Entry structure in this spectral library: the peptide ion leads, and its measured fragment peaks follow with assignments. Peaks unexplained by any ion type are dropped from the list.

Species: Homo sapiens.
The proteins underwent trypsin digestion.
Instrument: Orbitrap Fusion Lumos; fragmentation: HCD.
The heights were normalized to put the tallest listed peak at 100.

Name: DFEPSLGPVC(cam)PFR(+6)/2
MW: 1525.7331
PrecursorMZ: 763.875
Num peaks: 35
120.081 17 immonium F
155.082 3 internal GP
157.097 14 internal PS-CO
167.082 13 internal PS-H2O
169.134 4 internal PV-CO
173.129 5 internal SL-CO
181.139 8 y_1
185.092 20 internal PS
197.129 3 internal PV
201.124 5 internal SL
209.092 3 internal EP-H2O
227.103 4 internal EP
235.108 79 a_2
263.103 27 b_2
277.119 4 internal FE
280.166 11 internal PSL-H2O
298.176 4 internal PSL
355.198 5 internal PSLG
391.211 6 y_6++
392.145 6 b_3
408.234 8 y_3-NH3
419.721 5 y_7++
425.261 16 y_3
568.264 4 y_4-NH3
568.307 9 y_10++
585.292 18 y_4
684.360 5 y_5
781.414 48 y_6
821.410 6 y_7-NH3
838.435 100 y_7
951.519 26 y_8
1038.552 30 y_9
1118.586 3 y_10-NH3
1135.604 72 y_10
1264.642 4 y_11
How sure: almost certain